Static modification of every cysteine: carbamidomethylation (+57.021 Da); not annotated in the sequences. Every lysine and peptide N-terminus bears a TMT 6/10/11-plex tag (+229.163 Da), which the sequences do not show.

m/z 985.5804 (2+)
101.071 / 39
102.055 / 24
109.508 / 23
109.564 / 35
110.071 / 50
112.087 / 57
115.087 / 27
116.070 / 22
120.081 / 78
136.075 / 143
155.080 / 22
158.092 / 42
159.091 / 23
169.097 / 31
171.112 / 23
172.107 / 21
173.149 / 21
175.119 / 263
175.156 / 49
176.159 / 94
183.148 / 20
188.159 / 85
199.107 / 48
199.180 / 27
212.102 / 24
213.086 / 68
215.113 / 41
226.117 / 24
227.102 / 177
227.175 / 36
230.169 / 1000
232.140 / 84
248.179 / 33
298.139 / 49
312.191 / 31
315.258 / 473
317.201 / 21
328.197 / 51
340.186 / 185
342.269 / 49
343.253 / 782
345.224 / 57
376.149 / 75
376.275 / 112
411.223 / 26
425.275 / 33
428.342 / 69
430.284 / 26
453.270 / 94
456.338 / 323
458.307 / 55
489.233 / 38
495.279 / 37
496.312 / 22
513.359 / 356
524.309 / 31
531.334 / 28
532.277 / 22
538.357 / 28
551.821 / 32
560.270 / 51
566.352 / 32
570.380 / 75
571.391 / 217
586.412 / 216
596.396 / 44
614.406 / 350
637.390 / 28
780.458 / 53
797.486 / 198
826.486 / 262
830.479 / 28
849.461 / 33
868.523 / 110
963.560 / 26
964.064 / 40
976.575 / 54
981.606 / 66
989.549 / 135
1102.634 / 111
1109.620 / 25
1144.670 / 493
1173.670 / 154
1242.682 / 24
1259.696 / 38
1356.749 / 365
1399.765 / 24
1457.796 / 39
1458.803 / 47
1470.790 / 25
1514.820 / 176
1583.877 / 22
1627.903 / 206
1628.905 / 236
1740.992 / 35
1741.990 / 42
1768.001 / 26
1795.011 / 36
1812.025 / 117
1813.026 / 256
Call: ILGTPDYLAPELLLGR, 99%
Molecular formula: C89[13C]4H153N20[15N]O25
Mass error: +0.6 ppm
Cleavages seen: 14 of 15
Measured neutral mass: 1969.146 Da
Labelled peaks:
m/z 175.119: y1
m/z 232.140: y2
m/z 345.224: y3
m/z 458.307: y4
m/z 571.391: y5
m/z 797.486: y7
m/z 868.523: y8
m/z 981.606: y9
m/z 1144.670: y10
m/z 1259.696: y11
m/z 1356.749: y12
m/z 1457.796: y13
m/z 1514.820: y14
m/z 1627.903: y15
m/z 343.253: b1
m/z 456.338: b2
m/z 513.359: b3
m/z 614.406: b4
m/z 826.486: b6
m/z 989.549: b7
m/z 1102.634: b8
m/z 1173.670: b9
m/z 1399.765: b11
m/z 158.092: y1-NH3
m/z 215.113: y2-NH3
m/z 328.197: y3-NH3
m/z 780.458: y7-NH3
m/z 596.396: b4-H2O
m/z 315.258: a1
m/z 428.342: a2
m/z 586.412: a4
m/z 976.575: parent-H2O^2
m/z 169.097: AP internal
m/z 171.112: LG internal
m/z 199.107: TP internal
m/z 199.180: LL-CO internal
m/z 213.086: PD internal
m/z 227.102: PE internal
m/z 227.175: LL internal
m/z 298.139: APE internal
m/z 340.186: PEL internal
m/z 376.149: PDY internal
m/z 411.223: LAPE internal
m/z 453.270: PELL internal
m/z 489.233: PDYL internal
m/z 560.270: PDYLA internal
m/z 566.352: PELLL internal
m/z 102.055: immonium E
m/z 112.087: immonium R-NH3
m/z 136.075: immonium Y
m/z 230.169: cleaved tag
m/z 1458.803: y13 isotope
m/z 1628.905: y15 isotope

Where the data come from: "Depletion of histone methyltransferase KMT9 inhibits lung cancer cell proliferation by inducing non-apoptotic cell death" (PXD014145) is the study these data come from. The specimen is from Homo sapiens. Sample details: strain: A549; material: cells; time: 3 days after transfection; medium: DMEM with 10% fetal calf serum; mixed conditions: siControl and siKMT9alpha knock-down, 4 replicates each. The digesting enzyme was trypsin. Peptides were fragmented with HCD and the spectra were recorded on Q Exactive.